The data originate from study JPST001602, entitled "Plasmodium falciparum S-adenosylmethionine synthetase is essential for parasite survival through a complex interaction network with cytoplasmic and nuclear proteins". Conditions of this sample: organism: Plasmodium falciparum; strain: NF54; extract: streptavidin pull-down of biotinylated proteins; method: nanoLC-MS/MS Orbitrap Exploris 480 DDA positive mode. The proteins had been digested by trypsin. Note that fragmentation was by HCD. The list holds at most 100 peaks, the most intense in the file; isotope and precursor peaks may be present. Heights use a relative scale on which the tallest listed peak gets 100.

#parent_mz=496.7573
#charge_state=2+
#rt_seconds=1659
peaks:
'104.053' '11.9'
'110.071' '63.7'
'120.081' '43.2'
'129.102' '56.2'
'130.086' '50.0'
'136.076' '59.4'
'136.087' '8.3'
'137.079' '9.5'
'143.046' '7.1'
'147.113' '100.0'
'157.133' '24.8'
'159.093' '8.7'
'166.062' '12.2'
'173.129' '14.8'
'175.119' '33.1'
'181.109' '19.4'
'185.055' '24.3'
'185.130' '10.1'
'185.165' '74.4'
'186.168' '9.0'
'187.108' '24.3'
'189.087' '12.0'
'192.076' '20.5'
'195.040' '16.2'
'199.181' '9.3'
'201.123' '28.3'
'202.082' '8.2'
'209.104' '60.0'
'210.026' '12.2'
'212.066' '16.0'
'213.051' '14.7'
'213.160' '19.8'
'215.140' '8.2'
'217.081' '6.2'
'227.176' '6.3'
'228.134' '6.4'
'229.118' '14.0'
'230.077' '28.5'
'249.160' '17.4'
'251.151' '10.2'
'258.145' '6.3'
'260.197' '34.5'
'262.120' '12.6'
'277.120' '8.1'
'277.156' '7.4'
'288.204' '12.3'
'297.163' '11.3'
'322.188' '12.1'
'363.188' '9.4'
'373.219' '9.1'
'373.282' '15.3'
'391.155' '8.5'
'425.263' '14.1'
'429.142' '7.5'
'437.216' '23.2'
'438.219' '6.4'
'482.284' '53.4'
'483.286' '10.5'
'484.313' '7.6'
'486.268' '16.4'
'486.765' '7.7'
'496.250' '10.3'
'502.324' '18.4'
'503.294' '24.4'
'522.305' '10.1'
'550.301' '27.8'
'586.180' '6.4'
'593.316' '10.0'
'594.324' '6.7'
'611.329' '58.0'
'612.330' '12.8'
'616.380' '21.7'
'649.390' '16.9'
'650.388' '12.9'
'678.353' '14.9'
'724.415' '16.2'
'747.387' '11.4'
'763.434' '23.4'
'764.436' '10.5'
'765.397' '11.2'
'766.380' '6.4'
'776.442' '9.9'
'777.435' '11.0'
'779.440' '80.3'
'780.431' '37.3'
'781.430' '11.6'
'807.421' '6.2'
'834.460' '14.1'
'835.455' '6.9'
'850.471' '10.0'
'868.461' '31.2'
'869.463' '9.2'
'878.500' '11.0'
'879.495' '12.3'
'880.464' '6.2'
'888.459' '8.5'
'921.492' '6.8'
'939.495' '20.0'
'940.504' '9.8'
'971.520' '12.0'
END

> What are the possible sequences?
{"DNNFELIK": "99%"}

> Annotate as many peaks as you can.
120.081 Imm-F, 129.102 y1-H2O, 130.086 y1-NH3, 147.113 y1, 202.082 a2, 212.066 b2-H2O, 213.051 b2-NH3, 230.077 b2, 260.197 y2, 373.219 y6-H2O 2+, 373.282 y3, 484.313 y4-H2O, 502.324 y4, 649.390 y5, 650.388 y5 M+1, 763.434 y6, 764.436 y6 M+1
Looks chimeric with: AHLDIAGSLEGHLR [z=3] - 175.119 y1, 209.104 b2, 288.204 y2, 322.188 b3, 425.263 y3, 437.216 b4, 482.284 y4, 550.301 b5, 611.329 y5, 678.353 b7, 868.461 y8, 939.495 y9